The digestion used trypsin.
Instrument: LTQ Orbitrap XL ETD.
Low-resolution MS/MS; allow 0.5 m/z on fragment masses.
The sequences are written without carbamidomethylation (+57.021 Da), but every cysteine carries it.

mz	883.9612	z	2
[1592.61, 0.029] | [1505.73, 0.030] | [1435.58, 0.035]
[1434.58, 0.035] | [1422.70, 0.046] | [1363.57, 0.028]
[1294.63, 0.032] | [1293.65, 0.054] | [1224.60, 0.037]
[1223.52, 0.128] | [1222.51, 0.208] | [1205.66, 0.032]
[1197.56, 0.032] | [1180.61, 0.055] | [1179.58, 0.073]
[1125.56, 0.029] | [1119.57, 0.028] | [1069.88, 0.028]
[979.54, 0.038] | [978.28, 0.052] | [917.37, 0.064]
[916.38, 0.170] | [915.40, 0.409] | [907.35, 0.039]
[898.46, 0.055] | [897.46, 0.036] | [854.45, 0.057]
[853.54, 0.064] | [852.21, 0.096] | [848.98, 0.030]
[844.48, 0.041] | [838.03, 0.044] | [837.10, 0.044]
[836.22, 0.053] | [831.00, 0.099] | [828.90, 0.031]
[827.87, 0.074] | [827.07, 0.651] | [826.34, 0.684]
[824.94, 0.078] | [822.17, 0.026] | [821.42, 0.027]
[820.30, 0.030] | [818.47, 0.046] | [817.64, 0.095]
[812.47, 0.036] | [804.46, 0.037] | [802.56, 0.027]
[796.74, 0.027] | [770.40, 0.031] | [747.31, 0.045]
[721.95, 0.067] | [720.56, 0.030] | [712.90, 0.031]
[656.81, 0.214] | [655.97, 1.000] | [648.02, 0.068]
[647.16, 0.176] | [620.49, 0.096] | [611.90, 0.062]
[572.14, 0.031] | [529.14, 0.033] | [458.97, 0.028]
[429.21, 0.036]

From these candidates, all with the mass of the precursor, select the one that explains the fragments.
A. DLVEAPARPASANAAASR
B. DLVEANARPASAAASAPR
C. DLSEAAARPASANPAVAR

Option A: DLVEAPARPASANAAASR.

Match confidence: 99%
Marked peaks:
655.97 → y14^2+
826.34 → y17^2+
915.40 → y10
1222.51 → y13-NH3
647.16 → b13^2+ or y14-H2O^2+
916.38 → y10 isotope
1223.52 → y13-NH3 isotope
852.21 → b8
620.49 → y13^2+
817.64 → y17-H2O^2+
898.46 → y10-NH3
1293.65 → y14-NH3
1422.70 → y15-NH3
747.31 → y8
897.46 → y10-H2O
429.21 → a4
1435.58 → b15 isotope
1434.58 → b15
1294.63 → y14-NH3 isotope
720.56 → y15^2+
1505.73 → b16
1125.56 → y12-NH3
1592.61 → b17
1363.57 → b14